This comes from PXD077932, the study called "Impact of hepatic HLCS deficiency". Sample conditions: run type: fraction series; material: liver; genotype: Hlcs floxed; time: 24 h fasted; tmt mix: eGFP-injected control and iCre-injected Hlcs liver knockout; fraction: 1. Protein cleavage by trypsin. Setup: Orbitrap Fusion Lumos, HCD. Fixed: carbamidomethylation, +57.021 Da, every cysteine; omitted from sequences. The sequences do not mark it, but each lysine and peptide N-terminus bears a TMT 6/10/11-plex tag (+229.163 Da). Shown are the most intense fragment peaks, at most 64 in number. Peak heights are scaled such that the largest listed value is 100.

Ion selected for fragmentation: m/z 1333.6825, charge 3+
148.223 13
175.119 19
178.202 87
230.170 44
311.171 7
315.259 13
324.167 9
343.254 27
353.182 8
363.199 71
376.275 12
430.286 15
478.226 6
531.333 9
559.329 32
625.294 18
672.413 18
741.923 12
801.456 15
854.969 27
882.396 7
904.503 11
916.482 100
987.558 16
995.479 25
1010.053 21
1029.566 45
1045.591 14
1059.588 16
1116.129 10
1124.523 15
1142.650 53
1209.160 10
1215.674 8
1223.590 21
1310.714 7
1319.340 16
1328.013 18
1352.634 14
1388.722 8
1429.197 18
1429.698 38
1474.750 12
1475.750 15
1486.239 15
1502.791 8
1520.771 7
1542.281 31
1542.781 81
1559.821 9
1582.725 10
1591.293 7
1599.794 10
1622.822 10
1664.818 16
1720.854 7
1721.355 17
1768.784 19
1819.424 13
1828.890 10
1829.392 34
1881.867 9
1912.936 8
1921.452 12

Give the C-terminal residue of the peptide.
Arginine, symbol R.

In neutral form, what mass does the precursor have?
3998.026 Da, from (m/z − 1.00728) × 3.

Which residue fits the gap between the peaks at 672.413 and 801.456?
Taking the difference yields 129.043, in agreement with glutamate (E), residue mass 129.043.

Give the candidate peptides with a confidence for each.
LSELEDLLPSRPEVPNVIGETEEVELQEFDSTR
Confidence: very high, 99%

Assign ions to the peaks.
175.119 = y1, 363.199 = y3, 478.226 = y4, 625.294 = y5, 882.396 = y7, 995.479 = y8, 1124.523 = y9, 1223.590 = y10, 1352.634 = y11, 1582.725 = y13, 1768.784 = y15, 1881.867 = y16, 1429.197 = y25 2+, 1542.281 = y27 2+, 1599.794 = y28 2+, 1720.854 = y30 2+, 1828.890 = y32 2+, 343.254 = b1, 430.286 = b2, 559.329 = b3, 672.413 = b4, 801.456 = b5, 916.482 = b6, 1029.566 = b7, 1142.650 = b8, 741.923 = b11 2+, 854.969 = b13 2+, 904.503 = b14 2+, 1010.053 = b16 2+, 1059.588 = b17 2+, 1116.129 = b18 2+, 1209.160 = b20 2+, 1388.722 = b23 2+, 1502.791 = b25 2+, 1591.293 = y28-NH3 2+, 315.259 = a1, 531.333 = a3, 1328.013 = p-NH3 3+, 311.171 = int. VPN, 230.170 = tag ion, 1429.698 = y25 2+ isotope, 1542.781 = y27 2+ isotope, 1721.355 = y30 2+ isotope, 1829.392 = y32 2+ isotope